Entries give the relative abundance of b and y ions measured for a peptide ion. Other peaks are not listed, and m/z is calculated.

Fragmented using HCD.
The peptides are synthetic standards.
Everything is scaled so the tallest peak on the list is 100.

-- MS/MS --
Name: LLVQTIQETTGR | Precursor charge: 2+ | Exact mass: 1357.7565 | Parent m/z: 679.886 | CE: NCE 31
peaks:
- 1245.680; I=3 [y11]
- 1132.596; I=37 [y10]
- 1033.527; I=58 [y9]
- 905.469; I=70 [y8]
- 804.421; I=36 [y7]
- 796.493; I=1 [b7]
- 691.337; I=47 [y6]
- 566.801; I=1 [y10++]
- 563.278; I=15 [y5]
- 555.350; I=3 [b5]
- 517.267; I=4 [y9++]
- 454.302; I=4 [b4]
- 453.238; I=3 [y8++]
- 434.236; I=17 [y4]
- 402.714; I=1 [y7++]
- 346.172; I=2 [y6++]
- 333.188; I=8 [y3]
- 326.244; I=15 [b3]
- 232.140; I=10 [y2]
- 227.175; I=100 [b2]
- 175.119; I=19 [y1]

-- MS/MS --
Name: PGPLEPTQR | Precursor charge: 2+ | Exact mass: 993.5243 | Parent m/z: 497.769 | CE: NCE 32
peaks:
- 897.479; I=52 [y8]
- 840.457; I=21 [y7]
- 820.420; I=1 [b8]
- 743.405; I=30 [y6]
- 692.361; I=4 [b7]
- 630.321; I=45 [y5]
- 501.278; I=100 [y4]
- 494.261; I=16 [b5]
- 449.243; I=14 [y8++]
- 420.732; I=69 [y7++]
- 365.218; I=15 [b4]
- 303.178; I=2 [y2]
- 252.134; I=13 [b3]
- 175.119; I=25 [y1]
- 155.081; I=51 [b2]

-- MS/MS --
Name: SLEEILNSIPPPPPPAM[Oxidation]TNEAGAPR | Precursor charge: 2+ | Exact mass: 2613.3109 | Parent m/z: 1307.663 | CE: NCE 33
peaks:
- 1615.790; I=100 [y16]
- 1518.737; I=16 [y15]
- 1421.684; I=22 [y14]
- 1324.631; I=15 [y13]
- 1227.579; I=14 [y12]
- 1130.526; I=7 [y11]
- 886.452; I=7 [b8]
- 808.398; I=24 [y16++]
- 759.872; I=20 [y15++]
- 714.353; I=5 [y7]
- 711.346; I=85 [y14++]
- 685.377; I=15 [b6]
- 662.819; I=36 [y13++]
- 614.293; I=33 [y12++]
- 572.293; I=37 [b5]
- 471.267; I=13 [y5]
- 459.209; I=47 [b4]
- 330.166; I=11 [b3]
- 272.172; I=6 [y2]
- 201.123; I=11 [b2]
- 175.119; I=11 [y1]

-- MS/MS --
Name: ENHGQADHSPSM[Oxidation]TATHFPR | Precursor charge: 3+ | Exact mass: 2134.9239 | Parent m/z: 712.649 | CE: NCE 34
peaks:
- 1247.584; I=18 [y11]
- 1160.552; I=84 [y10]
- 1063.499; I=20 [y9]
- 976.387; I=18 [b9]
- 889.355; I=20 [b8]
- 878.397; I=28 [y16++]
- 829.432; I=73 [y7]
- 785.857; I=20 [y14++]
- 752.296; I=44 [b7]
- 728.384; I=56 [y6]
- 692.825; I=15 [y12++]
- 657.347; I=72 [y5]
- 624.296; I=29 [y11++]
- 580.779; I=100 [y10++]
- 566.232; I=19 [b5]
- 556.299; I=55 [y4]
- 532.253; I=17 [y9++]
- 488.697; I=38 [b9++]
- 445.181; I=31 [b8++]
- 419.240; I=60 [y3]
- 381.152; I=59 [b3]
- 329.177; I=12 [y5++]
- 272.172; I=76 [y2]
- 175.119; I=22 [y1]

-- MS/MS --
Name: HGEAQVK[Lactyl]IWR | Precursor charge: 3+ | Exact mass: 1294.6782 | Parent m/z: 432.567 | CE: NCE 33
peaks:
- 935.495; I=1 [b8]
- 822.410; I=5 [b7]
- 773.467; I=25 [y5]
- 674.398; I=81 [y4]
- 622.294; I=43 [b6]
- 523.226; I=56 [b5]
- 474.282; I=100 [y3]
- 395.167; I=42 [b4]
- 387.237; I=1 [y5++]
- 361.198; I=60 [y2]
- 337.703; I=4 [y4++]
- 324.130; I=32 [b3]
- 262.117; I=2 [b5++]
- 237.645; I=1 [y3++]
- 198.087; I=2 [b4++]
- 195.088; I=24 [b2]
- 175.119; I=41 [y1]